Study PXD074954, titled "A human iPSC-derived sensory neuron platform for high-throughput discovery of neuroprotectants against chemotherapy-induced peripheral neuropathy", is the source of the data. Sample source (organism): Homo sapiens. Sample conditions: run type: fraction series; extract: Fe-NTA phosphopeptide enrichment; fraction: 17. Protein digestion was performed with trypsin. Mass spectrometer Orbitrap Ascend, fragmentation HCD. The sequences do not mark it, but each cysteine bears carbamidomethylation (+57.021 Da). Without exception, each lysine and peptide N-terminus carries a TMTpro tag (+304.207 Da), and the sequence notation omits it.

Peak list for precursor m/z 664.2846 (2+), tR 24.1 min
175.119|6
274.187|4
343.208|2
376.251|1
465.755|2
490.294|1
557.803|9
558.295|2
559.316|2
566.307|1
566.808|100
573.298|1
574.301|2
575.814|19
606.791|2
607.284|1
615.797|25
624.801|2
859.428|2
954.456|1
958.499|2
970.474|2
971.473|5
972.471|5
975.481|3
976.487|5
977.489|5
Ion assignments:
  175.119 y(1)
  274.187 y(2)
  343.208 y(3)-H3PO4
  559.316 b(3)-H3PO4
  573.298 y(5)-H3PO4
  376.251 b(1)
  490.294 b(2)
Best hit: ANS[Phospho]TES[Phospho]VR
Certainty: moderate
Alternatives: ANS[Phospho]T[Phospho]ESVR - very low
Positional isomers that this scan does not fully resolve.
Source protein: Neogenin (NEO1, Q92859)